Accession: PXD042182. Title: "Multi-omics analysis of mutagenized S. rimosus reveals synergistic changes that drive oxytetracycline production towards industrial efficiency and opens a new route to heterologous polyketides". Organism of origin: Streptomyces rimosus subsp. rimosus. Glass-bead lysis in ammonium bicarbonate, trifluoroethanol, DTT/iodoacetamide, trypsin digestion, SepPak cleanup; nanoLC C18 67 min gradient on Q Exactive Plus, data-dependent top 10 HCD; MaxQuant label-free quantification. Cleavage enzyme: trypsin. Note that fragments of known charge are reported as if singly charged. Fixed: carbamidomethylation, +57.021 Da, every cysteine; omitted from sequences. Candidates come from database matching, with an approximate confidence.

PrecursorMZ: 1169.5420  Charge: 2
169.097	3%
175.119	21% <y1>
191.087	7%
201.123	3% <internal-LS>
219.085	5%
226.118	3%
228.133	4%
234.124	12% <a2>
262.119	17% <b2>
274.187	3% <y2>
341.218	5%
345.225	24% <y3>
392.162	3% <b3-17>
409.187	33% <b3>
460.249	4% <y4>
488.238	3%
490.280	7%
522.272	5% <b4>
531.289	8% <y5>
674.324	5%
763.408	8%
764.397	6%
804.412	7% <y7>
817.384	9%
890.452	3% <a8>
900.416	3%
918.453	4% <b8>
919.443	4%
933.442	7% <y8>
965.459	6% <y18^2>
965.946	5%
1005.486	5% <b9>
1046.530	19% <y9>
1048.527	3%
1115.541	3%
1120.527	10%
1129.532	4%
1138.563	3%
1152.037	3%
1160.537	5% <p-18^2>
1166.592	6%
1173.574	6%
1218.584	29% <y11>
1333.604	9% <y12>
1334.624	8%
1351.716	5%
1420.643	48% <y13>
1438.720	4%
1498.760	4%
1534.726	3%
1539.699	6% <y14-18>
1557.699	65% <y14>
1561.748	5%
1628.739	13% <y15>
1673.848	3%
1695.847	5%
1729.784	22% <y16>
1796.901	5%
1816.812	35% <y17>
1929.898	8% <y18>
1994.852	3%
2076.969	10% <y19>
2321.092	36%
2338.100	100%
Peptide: NFFLSTAHSDGDIECIADAVR - 0.99
Modifications: only the fixed ones | Calculated monoisotopic mass: 2337.0696 Da | Intensity explained: 59% | Bonds covered: 17 of 20 | Order taken from the database: N1-F2, G11-D12, C15-I16